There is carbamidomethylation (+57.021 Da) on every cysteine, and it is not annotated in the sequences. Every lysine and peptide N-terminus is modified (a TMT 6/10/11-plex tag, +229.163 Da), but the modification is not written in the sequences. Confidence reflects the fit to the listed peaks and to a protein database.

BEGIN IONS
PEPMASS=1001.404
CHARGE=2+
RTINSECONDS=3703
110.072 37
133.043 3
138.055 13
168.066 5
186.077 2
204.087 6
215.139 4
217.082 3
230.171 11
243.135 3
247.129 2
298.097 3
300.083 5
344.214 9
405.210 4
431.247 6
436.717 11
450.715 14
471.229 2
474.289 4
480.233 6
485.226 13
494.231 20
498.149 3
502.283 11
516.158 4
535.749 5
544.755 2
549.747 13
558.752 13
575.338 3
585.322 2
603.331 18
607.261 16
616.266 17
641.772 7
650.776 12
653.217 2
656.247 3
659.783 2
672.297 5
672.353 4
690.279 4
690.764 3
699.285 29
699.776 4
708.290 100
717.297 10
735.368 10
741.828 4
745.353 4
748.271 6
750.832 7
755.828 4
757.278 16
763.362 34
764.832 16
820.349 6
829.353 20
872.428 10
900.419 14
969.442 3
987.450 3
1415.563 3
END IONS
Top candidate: NSATCHSEDS[Phospho]DLEID (0.55) or NSATCHS[Phospho]EDSDLEID (0.40)
The peaks do not settle the modification site.
From protein: Phosducin-like protein (Pdcl, Q9DBX2) | Residues: 287-301 | Taxon: Mus musculus | Observed mass: 2000.793 Da
Ion assignments, taking the likeliest candidate:
H immonium	110.07
C(cam) immonium	133.04
int(LE-CO)	215.14
int(SE)	217.08
intact tag	230.17
int(LE)	243.14
y2+	247.13
int(CH)	298.10
b1+	344.21
b2+	431.25
a3+	474.29
b7-H2O++	485.23
b7++	494.23
b3+	502.28
b8-H2O++	549.75
b8++	558.75
a4+	575.34
b4-H2O+	585.32
b4+	603.33
b9-H2O++	607.26
b9++	616.27
b10-H3PO4++	650.78
b10-H2O++	690.76
b11-H3PO4++	708.29
a5+	735.37
b5-H2O+	745.35
b11-H2O++	748.27
b11++	757.28
b5+	763.36
b12-H3PO4++	764.83
b13-H3PO4++	829.35
a6+	872.43
b6+	900.42
b7-H2O+	969.44
b7+	987.45
b11-H3PO4+	1415.56

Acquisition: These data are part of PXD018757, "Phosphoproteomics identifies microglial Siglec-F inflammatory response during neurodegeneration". Source organism: Mus musculus. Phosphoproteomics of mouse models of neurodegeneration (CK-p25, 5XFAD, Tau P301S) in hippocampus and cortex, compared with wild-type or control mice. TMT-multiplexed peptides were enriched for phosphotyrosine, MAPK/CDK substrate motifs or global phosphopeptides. Sample details: method: TMT labelled, phosphopeptide enrichment, LC-MS/MS. The protease used was trypsin. Fragmented by HCD.